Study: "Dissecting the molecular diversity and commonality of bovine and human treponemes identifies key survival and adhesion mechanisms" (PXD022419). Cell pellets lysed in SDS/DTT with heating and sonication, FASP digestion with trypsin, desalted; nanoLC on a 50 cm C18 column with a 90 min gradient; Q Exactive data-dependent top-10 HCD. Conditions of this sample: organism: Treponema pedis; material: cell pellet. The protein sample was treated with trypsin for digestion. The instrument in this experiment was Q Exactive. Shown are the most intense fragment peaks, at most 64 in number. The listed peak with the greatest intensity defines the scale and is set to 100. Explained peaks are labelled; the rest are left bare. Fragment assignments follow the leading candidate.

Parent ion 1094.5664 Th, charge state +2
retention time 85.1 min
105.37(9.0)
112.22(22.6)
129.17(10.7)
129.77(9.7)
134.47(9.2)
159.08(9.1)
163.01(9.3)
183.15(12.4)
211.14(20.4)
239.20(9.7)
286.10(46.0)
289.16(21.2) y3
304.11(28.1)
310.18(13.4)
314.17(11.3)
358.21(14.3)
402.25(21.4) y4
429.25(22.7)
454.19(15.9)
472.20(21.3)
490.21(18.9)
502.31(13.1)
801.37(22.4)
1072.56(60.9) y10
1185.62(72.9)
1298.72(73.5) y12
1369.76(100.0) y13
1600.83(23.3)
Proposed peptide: GVGSQENFALIEELAEVLGGR, 90%
Formula: C95H154N26O33; Calculated monoisotopic mass: 2187.1172 Da; Mass error: +0.5 ppm; Matched intensity: 38%; Bond coverage: 5 of 20; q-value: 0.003; Protein: Electron transfer flavoprotein subunit alpha (TPE_1253, S5ZZM0); Residues: 224-244; Observed mass: 2187.118 Da